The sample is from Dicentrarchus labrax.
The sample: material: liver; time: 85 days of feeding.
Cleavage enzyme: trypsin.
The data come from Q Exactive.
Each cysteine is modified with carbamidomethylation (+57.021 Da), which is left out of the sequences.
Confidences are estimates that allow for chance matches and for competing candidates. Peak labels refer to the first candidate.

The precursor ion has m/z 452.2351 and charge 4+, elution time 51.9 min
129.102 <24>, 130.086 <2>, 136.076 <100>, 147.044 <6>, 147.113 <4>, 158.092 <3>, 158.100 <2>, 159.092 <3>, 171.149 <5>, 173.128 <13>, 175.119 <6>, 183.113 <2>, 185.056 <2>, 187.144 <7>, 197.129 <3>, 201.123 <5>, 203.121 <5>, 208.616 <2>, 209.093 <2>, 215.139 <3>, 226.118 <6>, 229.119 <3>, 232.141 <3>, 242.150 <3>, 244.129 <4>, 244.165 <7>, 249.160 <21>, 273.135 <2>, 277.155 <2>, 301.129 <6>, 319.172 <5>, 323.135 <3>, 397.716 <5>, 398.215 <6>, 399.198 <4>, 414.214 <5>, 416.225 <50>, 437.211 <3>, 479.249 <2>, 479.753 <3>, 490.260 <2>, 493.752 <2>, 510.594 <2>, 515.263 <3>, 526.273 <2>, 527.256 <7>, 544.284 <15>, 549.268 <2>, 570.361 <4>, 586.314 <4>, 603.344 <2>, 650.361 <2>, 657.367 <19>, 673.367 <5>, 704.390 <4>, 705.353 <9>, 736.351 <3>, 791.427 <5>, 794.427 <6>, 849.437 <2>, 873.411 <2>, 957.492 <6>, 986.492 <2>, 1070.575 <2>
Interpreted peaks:
| m/z | ion |
|---|---|
| 136.076 | Imm-Y |
| 158.092 | y1-NH3 |
| 175.119 | y1 |
| 187.144 | internal TI-CO |
| 197.129 | internal TI-H2O |
| 201.123 | internal LD-CO |
| 208.616 | y4 2+ |
| 215.139 | internal TI |
| 226.118 | internal QP |
| 229.119 | internal LD |
| 232.141 | y2 |
| 242.150 | internal LQ |
| 244.129 | internal DK |
| 249.160 | a2 |
| 273.135 | internal YH-CO |
| 277.155 | b2 |
| 301.129 | internal YH |
| 319.172 | y3 |
| 397.716 | y7 2+ |
| 398.215 | y4-H2O |
| 399.198 | y4-NH3 |
| 414.214 | internal IYH |
| 416.225 | y4 |
| 479.249 | y8 2+ |
| 510.594 | y13 3+ |
| 515.263 | internal TIYH |
| 526.273 | y5-H2O |
| 527.256 | y5-NH3 |
| 544.284 | y5 |
| 586.314 | y10 2+ |
| 650.361 | y11 2+ |
| 657.367 | y6 |
| 736.351 | b6 |
| 794.427 | y7 |
| 849.437 | b7 |
| 957.492 | y8 |
| 1070.575 | y9 |
Peptide matches:
1) YLDDKTIYHLQPSGR (very high)
Mods: none | Elemental formula: C81H124N22O25 | Calculated monoisotopic mass: 1804.9108 Da | Precursor error: +0.3 ppm | Share of listed intensity explained: 73% | Bonds covered: 12 of 14 | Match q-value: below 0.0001 | Source protein: S-adenosylmethionine synthase (mat1a, A0A8C4D966) | Protein positions: 228-242 | Observed mass: 1804.911 Da